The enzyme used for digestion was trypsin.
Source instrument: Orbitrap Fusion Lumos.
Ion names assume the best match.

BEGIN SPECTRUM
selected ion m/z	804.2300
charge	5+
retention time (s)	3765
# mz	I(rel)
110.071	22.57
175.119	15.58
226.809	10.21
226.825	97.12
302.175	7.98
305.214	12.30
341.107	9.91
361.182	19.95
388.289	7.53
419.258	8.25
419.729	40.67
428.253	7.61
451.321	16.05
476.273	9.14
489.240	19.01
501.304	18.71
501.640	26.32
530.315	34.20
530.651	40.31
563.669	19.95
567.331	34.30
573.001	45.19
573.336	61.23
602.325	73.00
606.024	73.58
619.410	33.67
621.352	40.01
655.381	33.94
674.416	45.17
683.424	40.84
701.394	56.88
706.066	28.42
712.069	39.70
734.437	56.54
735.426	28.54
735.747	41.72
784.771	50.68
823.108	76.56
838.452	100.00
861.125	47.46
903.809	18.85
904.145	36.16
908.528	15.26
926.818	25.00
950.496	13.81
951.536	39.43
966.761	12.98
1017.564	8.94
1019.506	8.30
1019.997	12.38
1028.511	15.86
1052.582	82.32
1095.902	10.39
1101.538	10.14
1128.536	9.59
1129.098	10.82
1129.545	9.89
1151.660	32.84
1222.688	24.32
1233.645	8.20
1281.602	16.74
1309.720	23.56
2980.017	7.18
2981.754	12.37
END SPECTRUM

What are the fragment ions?
ion	m/z
y1+	175.119
y3+	361.182
y4+	489.240
y5+	602.325
y6+	701.394
y7+	838.452
y7++	419.729
y8+	951.536
y8++	476.273
y9+	1052.582
y10+	1151.660
y11+	1222.688
y12+	1309.720
y20++	1101.538
b1+	419.258
b3+	621.352
b4+	734.437
b8+++	501.304
b9+++	530.315
b10+++	573.001
b11++	908.528
b11+++	606.024
b7-NH3++	674.416
H immonium	110.071
whole tag	305.214
b8+++ isotope	501.640
b9+++ isotope	530.651
b10+++ isotope	573.336

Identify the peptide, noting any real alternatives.
[TMTpro]-NTTIPTK[TMTpro]HSQVFSTAEDNQSAVTIHVLQGER
P(correct): 99%
Competing matches: none

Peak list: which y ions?
y1, y3, y4, y5, y6, y7, y8, y9, y10, y11, y12 and y20.

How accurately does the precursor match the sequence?
Theoretical m/z 804.2315; mass error -1.9 ppm.

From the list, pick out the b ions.
b1, b3, b4, b8, b9, b10 and b11.

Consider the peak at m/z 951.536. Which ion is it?
Peak at m/z 951.536, assigned y8+: the last 8 residues (IHVLQGER), charge 1+.